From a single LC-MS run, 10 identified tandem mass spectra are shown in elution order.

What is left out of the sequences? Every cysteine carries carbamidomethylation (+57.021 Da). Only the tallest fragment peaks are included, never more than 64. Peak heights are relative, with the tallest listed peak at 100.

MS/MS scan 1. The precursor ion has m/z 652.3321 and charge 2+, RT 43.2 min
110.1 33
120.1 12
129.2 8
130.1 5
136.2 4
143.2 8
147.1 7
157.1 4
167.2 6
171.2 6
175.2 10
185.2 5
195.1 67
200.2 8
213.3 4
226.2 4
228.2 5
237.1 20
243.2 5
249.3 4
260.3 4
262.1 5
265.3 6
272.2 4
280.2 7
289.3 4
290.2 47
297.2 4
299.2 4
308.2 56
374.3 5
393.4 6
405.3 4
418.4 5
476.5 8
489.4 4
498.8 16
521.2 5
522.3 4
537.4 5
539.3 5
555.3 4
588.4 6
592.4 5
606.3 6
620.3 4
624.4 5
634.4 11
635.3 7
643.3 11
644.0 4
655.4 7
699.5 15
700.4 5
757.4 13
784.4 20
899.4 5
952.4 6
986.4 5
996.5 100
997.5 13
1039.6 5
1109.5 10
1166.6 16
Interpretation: HGIPDEHIVMR
Match probability: 99%
Matched peaks: 157.1 (y1-H2O+), 167.2 (a2+), 175.2 (y1+), 195.1 (b2+), 280.2 (a3+), 290.2 (b3-H2O+), 308.2 (b3+), 498.8 (y8++), 555.3 (y9++), 643.3 (precursor-H2O++), 655.4 (y5+), 784.4 (y6+), 996.5 (y8+), 997.5 (y8+ isotope), 1109.5 (y9+), 1166.6 (y10+)

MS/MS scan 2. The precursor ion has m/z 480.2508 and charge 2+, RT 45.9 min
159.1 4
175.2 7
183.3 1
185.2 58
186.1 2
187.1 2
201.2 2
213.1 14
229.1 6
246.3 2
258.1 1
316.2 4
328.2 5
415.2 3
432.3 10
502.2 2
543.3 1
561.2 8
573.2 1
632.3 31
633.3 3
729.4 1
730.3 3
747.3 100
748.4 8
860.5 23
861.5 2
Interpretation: VLDAEWAR
Match probability: 99%
Matched peaks: 159.1 (imm. W), 175.2 (y1+), 185.2 (a2+), 213.1 (b2+), 229.1 (y2-NH3+), 246.3 (y2+), 328.2 (b3+), 415.2 (y3-NH3+), 432.3 (y3+), 543.3 (y4-H2O+), 561.2 (y4+), 632.3 (y5+), 633.3 (y5+ isotope), 729.4 (y6-H2O+), 730.3 (y6-NH3+), 747.3 (y6+), 748.4 (y6+ isotope), 860.5 (y7+), 861.5 (y7+ isotope)

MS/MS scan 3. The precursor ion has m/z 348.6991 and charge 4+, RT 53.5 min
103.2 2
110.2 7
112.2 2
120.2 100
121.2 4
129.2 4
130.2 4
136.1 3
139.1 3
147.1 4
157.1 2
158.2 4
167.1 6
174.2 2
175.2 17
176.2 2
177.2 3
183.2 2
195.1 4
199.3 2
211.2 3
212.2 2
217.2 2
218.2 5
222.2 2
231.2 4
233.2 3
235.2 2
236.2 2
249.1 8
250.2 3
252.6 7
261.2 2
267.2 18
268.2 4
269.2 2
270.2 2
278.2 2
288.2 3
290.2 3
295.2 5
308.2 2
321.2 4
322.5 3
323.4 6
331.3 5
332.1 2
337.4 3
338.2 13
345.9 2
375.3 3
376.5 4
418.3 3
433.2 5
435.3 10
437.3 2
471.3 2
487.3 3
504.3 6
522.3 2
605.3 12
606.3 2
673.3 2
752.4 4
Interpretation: ERPIGHLVDSLR
Match probability: 90%
Matched peaks: 110.2 (imm. H), 120.2 (y3-NH3+++ or y3-H2O+++), 175.2 (y1+), 249.1 (b4++), 288.2 (y2+), 375.3 (y3+)

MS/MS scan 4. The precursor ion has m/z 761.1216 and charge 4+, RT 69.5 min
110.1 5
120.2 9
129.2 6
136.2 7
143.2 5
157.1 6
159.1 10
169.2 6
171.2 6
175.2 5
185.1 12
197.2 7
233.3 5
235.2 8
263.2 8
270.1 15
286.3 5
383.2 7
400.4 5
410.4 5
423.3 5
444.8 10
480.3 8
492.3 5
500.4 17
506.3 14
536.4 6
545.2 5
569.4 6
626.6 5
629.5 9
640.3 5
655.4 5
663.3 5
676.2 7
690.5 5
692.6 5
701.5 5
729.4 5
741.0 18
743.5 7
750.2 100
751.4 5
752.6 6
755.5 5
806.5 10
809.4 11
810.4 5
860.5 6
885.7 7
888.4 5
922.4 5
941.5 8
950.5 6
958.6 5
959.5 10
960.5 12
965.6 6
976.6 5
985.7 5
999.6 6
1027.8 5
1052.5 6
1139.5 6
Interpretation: IAPDDGALTFAAESALPGSPTHISTDHHGR
Match probability: 90%
Matched peaks: 110.1 (imm. H), 120.2 (imm. F), 175.2 (y1+), 185.1 (b2+), 506.3 (y4+), 569.4 (b6+), 629.5 (y11++), 640.3 (b7+), 750.2 (y14++), 806.5 (y15++), 809.4 (y7+), 810.4 (y7+ isotope), 885.7 (y17++), 922.4 (y8+), 985.7 (y19++)

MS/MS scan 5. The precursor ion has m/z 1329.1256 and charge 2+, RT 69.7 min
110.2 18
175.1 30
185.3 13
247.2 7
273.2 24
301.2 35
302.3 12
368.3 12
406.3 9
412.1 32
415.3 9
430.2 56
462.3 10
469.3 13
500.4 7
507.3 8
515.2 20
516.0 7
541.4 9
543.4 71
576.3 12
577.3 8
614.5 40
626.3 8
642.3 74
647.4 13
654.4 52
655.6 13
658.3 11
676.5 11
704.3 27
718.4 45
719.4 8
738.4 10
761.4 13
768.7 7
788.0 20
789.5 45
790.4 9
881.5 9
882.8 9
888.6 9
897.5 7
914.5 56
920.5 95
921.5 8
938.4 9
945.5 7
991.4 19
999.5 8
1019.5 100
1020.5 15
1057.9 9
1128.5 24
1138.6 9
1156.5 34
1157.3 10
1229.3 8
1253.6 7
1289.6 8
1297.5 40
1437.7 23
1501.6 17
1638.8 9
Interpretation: HYEIVFMVHPDQSEQVPGM(+15.99)IER
Match probability: 99%
Matched peaks: 175.1 (y1+), 273.2 (a2+), 301.2 (b2+), 412.1 (b3-H2O+), 430.2 (b3+), 515.2 (a4+), 543.4 (b4+), 642.3 (b5+), 718.4 (y6+), 719.4 (y6+ isotope), 761.4 (a6+), 789.5 (b6+), 790.4 (b6+ isotope), 920.5 (b7+), 921.5 (b7+ isotope), 945.5 (y8+), 999.5 (y17-H2O++), 1019.5 (b8+), 1020.5 (b8+ isotope), 1057.9 (y18++), 1128.5 (a9+), 1138.6 (b9-H2O+), 1156.5 (b9+), 1253.6 (b10+), 1289.6 (y11+), 1501.6 (y13+), 1638.8 (y14+)

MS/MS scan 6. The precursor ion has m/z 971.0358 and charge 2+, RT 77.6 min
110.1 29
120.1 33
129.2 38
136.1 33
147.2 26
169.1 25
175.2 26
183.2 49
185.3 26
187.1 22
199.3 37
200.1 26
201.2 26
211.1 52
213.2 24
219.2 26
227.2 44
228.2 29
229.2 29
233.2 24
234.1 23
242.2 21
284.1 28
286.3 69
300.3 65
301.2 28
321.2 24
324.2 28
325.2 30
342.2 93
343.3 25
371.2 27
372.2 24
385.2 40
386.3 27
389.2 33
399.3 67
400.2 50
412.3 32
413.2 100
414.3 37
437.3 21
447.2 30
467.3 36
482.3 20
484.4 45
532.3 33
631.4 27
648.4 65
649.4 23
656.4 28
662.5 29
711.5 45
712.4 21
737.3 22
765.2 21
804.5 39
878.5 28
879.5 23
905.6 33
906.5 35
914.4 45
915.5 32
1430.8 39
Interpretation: LLDAVPLNSLTGVGAAQSSK
Match probability: 99%
Matched peaks: 129.2 (y1-H2O+), 147.2 (y1+), 199.3 (a2+), 227.2 (b2+), 234.1 (y2+), 321.2 (y3+), 324.2 (b3-H2O+), 342.2 (b3+), 413.2 (b4+), 414.3 (b4+ isotope), 484.4 (a5+), 631.4 (y7-NH3+), 648.4 (y7+), 649.4 (y7+ isotope), 765.2 (y16++), 804.5 (y9+), 905.6 (y10+), 906.5 (b9-NH3+), 914.4 (y19++)

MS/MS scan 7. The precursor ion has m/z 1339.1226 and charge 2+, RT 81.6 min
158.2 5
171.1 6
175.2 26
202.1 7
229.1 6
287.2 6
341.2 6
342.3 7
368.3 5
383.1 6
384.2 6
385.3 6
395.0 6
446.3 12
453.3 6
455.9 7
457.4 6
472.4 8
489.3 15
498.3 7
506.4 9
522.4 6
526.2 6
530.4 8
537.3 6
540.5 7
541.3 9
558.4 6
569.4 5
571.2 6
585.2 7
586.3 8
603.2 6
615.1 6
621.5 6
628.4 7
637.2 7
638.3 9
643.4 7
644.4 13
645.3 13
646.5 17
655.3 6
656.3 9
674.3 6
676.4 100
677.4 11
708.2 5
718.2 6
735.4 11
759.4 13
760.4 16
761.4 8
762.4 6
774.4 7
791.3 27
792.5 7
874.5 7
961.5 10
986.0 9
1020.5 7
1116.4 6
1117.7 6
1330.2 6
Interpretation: ACYALRPEGINWPENDDGLPSFR
Match probability: 90%
Matched peaks: 158.2 (y1-NH3+), 175.2 (y1+), 395.0 (b3+), 489.3 (y4-NH3+), 506.4 (y4+), 676.4 (y6+), 677.4 (y6+ isotope), 735.4 (b6+), 791.3 (y7+), 792.5 (y7+ isotope), 961.5 (b8+), 1020.5 (y9+), 1330.2 (precursor-H2O++)

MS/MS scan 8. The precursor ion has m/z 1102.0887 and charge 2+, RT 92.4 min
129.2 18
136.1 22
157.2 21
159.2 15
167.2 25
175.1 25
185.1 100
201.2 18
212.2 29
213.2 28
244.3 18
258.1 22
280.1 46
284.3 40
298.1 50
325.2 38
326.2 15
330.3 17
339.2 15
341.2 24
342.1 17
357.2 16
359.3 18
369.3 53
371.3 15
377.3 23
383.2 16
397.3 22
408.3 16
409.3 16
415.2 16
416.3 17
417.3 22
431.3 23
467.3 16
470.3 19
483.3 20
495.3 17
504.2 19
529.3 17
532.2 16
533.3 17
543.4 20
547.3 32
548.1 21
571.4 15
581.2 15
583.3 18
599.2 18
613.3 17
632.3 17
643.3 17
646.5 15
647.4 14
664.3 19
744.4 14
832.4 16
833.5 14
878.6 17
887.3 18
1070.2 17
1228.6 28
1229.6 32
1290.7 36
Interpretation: VIPSIAYTEPEVAWVGLTEK picked at isotope +1
Match probability: 85%
Matched peaks: 129.2 (y1-H2O+), 136.1 (imm. Y), 159.2 (imm. W), 185.1 (a2+), 213.2 (b2+), 369.3 (a4+), 377.3 (y3+), 397.3 (b4+), 547.3 (y5+), 646.5 (y6+), 744.4 (b7+), 832.4 (y7+), 1228.6 (y11+)

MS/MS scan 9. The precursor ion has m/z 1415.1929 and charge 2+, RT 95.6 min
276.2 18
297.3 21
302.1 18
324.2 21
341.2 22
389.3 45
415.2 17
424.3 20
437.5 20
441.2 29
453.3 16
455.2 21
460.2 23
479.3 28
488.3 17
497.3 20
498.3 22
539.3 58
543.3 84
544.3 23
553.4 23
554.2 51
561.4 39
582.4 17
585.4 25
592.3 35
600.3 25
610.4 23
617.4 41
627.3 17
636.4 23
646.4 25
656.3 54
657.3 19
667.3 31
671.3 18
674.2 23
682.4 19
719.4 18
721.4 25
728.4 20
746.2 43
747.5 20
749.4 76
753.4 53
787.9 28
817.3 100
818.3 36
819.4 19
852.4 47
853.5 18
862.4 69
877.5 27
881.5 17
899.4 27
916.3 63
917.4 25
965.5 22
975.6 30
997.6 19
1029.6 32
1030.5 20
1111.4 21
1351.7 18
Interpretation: LGAM(+15.99)ATINQVIDQETAQLVAEEM(+15.99)GHK
Match probability: 90%
Matched peaks: 341.2 (y3+), 389.3 (b4+), 460.2 (b5+), 488.3 (y4+), 543.3 (b6-H2O+), 544.3 (b6-H2O+ isotope), 561.4 (b6+), 617.4 (y5+), 646.4 (a7+), 656.3 (b7-H2O+), 657.3 (b7-H2O+ isotope), 674.2 (b7+), 746.2 (y6+), 817.3 (y7+), 818.3 (y7+ isotope), 899.4 (b9-NH3+ or y8-NH3+), 916.3 (y8+ or b9+), 997.6 (b10-H2O+), 1029.6 (y9+), 1030.5 (y9+ isotope), 1111.4 (b11-NH3+)

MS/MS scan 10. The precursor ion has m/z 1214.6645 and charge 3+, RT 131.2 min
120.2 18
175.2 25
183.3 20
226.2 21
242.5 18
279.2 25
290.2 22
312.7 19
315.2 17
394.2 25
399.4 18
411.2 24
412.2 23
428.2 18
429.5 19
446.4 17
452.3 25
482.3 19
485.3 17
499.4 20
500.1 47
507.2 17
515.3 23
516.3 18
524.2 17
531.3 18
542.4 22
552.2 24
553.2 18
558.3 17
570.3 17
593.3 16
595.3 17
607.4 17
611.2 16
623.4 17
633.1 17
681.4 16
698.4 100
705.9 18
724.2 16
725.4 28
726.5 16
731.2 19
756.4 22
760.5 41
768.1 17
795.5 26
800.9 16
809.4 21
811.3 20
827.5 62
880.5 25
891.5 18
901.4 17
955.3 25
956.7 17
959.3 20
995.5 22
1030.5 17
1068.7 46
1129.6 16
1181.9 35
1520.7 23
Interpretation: ELANAAELFAVGVLPLAETVNPQLLLQEPTPLDR
Match probability: 90%
Matched peaks: 120.2 (imm. F), 175.2 (y1+), 290.2 (y2+), 411.2 (b4-NH3+), 428.2 (b4+), 482.3 (b5-NH3+ or y4-H2O+), 499.4 (b5+), 500.1 (y4+), 552.2 (b6-H2O+), 570.3 (b6+), 681.4 (b7-H2O+ or y6-NH3+), 698.4 (y6+), 760.5 (y13++), 795.5 (b8-NH3+), 809.4 (y7-H2O+), 827.5 (y7+), 1030.5 (b10+), 1068.7 (y9+), 1129.6 (b11+), 1181.9 (y10+)

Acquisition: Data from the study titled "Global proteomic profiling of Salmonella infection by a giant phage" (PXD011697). Sample origin: Salmonella phage SPN3US. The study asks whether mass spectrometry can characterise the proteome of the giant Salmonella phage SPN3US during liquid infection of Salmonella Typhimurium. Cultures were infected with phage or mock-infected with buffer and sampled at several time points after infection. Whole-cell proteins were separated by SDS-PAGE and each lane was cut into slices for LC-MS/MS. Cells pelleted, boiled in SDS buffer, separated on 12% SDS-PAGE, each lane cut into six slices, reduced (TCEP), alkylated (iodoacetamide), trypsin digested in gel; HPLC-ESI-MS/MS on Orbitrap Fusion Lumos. The protease here was trypsin. Acquired on Orbitrap Fusion Lumos. MS2 resolution: low (0.5 m/z tolerance).